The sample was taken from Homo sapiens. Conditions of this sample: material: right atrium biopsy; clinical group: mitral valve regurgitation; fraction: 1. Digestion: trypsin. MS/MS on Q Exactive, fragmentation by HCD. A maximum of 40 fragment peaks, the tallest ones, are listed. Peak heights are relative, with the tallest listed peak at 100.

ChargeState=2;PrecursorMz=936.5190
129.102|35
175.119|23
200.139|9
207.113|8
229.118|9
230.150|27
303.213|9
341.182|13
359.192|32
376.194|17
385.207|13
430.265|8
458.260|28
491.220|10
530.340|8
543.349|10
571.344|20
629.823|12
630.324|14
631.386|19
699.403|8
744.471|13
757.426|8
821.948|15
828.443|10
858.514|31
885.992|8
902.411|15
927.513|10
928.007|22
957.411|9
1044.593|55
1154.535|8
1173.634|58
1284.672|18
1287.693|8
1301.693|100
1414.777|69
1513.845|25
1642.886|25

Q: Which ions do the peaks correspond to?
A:
175.119: y1
303.213: y2
530.340: y4
631.386: y5
744.471: y6
858.514: y7
1044.593: y8
1173.634: y9
1301.693: y10
1414.777: y11
1513.845: y12
757.426: y12++
1642.886: y13
821.948: y13++
885.992: y14++
230.150: b2
359.192: b3
458.260: b4
571.344: b5
699.403: b6
828.443: b7
1284.672: y10-NH3
341.182: b3-H2O
430.265: a4
543.349: a5
927.513: precursor-H2O++
928.007: precursor-NH3++
229.118: int. EV

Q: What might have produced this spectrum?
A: TKEVIQEWNLTNIKR
Estimated confidence: secure, 99%
Lower-ranked matches: n/a

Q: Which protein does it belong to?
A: Talin-1 (TLN1, Q9Y490), residues 344 to 358.

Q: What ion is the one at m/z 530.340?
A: The ion observed at m/z 530.340 is y4. It represents the last 4 residues (NIKR), charge 1+.

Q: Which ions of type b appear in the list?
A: b2, b3, b4, b5, b6 and b7.

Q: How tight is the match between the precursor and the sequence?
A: From the calculated m/z, 936.5205, an error of -1.6 ppm follows.